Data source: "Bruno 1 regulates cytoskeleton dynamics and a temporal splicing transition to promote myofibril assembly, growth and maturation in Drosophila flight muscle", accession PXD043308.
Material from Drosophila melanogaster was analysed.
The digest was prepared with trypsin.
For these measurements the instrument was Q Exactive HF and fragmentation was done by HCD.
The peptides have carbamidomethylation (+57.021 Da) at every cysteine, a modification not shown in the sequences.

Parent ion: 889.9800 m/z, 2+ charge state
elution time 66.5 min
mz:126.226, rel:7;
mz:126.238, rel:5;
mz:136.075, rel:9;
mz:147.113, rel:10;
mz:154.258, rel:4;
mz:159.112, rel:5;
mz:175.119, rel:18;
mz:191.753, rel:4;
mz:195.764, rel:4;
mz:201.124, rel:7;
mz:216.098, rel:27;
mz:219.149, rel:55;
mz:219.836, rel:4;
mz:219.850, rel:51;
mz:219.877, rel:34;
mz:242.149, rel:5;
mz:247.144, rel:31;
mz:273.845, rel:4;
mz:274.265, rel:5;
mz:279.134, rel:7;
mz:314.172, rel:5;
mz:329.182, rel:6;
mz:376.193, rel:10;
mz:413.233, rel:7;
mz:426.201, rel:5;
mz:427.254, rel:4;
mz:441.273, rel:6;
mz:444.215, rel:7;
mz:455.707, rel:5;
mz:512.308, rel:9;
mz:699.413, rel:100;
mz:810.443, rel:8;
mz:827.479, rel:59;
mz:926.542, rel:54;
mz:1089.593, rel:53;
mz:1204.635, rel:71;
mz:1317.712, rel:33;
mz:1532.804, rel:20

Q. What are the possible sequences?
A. FVSQLDYVQPLLNSR [very high]

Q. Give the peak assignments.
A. y6 at 699.41; y10 at 1204.64; y7 at 827.48; a2 at 219.15; y8 at 926.54; y9 at 1089.59; y11 at 1317.71; b2 at 247.14; int(SQ) at 216.10; y13 at 1532.80; y1 at 175.12; y3 at 376.19; immonium Y at 136.08; y7-NH3 at 810.44; int(SQL) at 329.18; int(QL) at 242.15

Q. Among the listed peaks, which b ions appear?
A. b2.

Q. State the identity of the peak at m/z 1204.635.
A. Ion y10 is the peak at m/z 1204.635: the last 10 residues (DYVQPLLNSR), charge 1+.

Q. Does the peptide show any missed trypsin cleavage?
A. No, none.

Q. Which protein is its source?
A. Hydroxymethylglutaryl-CoA synthase (Hmgs, Q7K4Q9), residues 389 to 403.